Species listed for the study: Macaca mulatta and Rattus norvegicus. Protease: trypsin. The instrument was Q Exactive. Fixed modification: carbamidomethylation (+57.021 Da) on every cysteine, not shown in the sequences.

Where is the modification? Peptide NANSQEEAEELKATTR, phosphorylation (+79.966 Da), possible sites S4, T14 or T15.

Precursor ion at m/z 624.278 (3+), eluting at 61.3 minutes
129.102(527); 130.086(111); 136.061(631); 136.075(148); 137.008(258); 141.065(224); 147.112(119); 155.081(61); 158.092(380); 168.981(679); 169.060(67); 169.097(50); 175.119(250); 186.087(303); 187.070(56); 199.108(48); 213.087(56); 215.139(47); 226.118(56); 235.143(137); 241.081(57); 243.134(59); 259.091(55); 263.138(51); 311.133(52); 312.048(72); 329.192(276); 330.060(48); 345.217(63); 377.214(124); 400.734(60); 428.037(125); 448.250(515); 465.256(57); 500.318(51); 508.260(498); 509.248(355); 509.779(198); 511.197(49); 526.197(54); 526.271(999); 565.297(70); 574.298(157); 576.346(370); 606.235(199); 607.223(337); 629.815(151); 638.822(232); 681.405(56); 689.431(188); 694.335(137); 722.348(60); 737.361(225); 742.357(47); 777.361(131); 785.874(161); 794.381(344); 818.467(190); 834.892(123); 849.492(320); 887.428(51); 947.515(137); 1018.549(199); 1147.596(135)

The assignment to S4 agrees with y4 at 448.250, y5 at 576.346 and y11++ at 638.822, while the assignment to T14 does not. The ion evidence from y4 at 448.250, y5 at 576.346 and y11++ at 638.822 matches a modified S4 and not a modification on T15. S4 bears the modification, and the peptide is NANS(ph)QEEAEELKATTR.

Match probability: 0.99
Interpreted peaks:
a2: 158.092
b2-NH3: 169.060
y1: 175.119
b2: 186.087
y6++: 345.217
y3: 377.214
y7-H2O++: 400.734
y4: 448.250
y8-H2O++: 465.256
y9++: 509.779
y10-H2O++: 565.297
y10++: 574.298
y5: 576.346
y11-H2O++: 629.815
y11++: 638.822
y6: 689.431
y12-NH3++: 694.335
y13-H3PO4++: 737.361
y14-H3PO4++: 794.381
y7: 818.467
y8: 947.515
y9: 1018.549
y10: 1147.596